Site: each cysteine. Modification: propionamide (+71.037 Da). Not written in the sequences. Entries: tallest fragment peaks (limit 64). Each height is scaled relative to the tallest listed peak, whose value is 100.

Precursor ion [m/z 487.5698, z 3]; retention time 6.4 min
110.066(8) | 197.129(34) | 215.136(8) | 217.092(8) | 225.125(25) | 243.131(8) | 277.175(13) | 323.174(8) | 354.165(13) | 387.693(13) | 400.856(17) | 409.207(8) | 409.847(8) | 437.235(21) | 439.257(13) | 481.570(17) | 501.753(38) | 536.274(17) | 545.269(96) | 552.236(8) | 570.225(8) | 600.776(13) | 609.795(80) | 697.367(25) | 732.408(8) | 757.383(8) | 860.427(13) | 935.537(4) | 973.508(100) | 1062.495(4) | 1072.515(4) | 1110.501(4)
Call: ELESEVEGEQRR
Confidence in the match: 99%
Formula: C58H97N19O25
Theoretical neutral mass: 1459.6903 Da
Precursor error: -1.9 ppm
Backbone bonds with an ion: 6 of 11
Taxon: Dicentrarchus labrax
Observed mass: 1459.688 Da
Residues whose order the peaks leave open: E1-L2, G8-R12
Annotation: 215.14 -> a2, 225.13 -> b2-H2O, 243.13 -> b2, 323.17 -> y5++, 354.17 -> b3-H2O, 387.69 -> y6++, 437.24 -> y7++, 481.57 -> parent-H2O+++, 501.75 -> y8++, 545.27 -> y9++, 600.78 -> y10-H2O++, 609.80 -> y10++, 1072.52 -> y9-NH3

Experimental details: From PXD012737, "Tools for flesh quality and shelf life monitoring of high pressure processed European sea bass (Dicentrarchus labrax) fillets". Sample organism: Dicentrarchus labrax. The study tests how high pressure processing (600 MPa, 25 °C, 5 min) affects the quality and shelf life of European sea bass fillets stored at 2 °C, compared with unprocessed control fillets. Label-free SWATH-MS proteomics was run on pooled myofibrillar and sarcoplasmic protein extracts from control and processed fillets after short-term and long-term storage. Experimental condition: run type: pooled QC. Proteins were cut into peptides with trypsin. The data come from TripleTOF 5600.